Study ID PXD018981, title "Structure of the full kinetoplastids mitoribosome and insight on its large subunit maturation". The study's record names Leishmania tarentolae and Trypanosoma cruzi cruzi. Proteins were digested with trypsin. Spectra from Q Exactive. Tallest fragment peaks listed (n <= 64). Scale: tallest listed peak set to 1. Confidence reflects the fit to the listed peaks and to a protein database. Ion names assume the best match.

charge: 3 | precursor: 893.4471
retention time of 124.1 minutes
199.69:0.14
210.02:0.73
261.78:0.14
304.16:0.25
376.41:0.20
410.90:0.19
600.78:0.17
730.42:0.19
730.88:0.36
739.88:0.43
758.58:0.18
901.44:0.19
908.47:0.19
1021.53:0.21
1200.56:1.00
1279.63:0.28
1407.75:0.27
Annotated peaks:
304.16,y2+
600.78,y10++
730.88,b12-H2O++
739.88,b12++
908.47,b7+
1021.53,b8+
1200.56,y10+
1279.63,b10+
1407.75,b11+
Assignment: ARIFQEYIEEKAPGAWQLEDER
Certainty: probable
Formula: C120H180N32O38
Error: +2.2 ppm
Backbone bonds with an ion: 6 of 21
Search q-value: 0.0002
Precursor neutral mass: 2677.319 Da